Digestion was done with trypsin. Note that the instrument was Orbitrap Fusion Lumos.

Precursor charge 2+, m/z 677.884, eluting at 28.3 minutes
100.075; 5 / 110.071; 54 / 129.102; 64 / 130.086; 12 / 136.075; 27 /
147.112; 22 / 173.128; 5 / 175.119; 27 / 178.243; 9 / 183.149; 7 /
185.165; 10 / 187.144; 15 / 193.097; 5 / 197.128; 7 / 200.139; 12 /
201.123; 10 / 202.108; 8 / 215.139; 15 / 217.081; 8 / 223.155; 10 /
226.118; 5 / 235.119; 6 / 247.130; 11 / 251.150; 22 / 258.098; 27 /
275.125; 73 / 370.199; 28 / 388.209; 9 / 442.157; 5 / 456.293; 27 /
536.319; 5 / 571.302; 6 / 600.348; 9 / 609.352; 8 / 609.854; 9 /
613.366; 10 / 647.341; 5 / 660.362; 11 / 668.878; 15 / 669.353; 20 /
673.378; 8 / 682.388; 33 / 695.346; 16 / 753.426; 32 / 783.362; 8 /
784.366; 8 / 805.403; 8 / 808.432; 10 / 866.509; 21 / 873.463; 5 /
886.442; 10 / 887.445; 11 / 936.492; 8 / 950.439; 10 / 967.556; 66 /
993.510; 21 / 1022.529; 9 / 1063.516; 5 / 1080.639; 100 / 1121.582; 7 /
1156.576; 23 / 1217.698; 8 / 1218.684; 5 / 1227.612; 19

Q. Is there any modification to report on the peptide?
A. No.

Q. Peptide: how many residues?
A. A total of 12 residues.

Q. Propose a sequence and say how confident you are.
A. HHLTLAPEPAIR
Est. probability: 0.99
Could also be: none

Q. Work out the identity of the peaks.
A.
- 175.119: y1
- 456.293: y4
- 682.388: y6
- 753.426: y7
- 866.509: y8
- 967.556: y9
- 1080.639: y10
- 1217.698: y11
- 609.352: y11^2
- 275.125: b2
- 388.209: b3
- 673.378: b6
- 600.348: y11-H2O^2
- 370.199: b3-H2O
- 247.130: a2
- 668.878: prec-H2O^2
- 187.144: int LT-CO
- 197.128: int LT-H2O
- 215.139: int LT
- 223.155: int HL-CO
- 251.150: int HL
- 110.071: imm H
- 609.854: y11^2 13C

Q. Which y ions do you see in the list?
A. y1, y4, y6, y7, y8, y9, y10 and y11.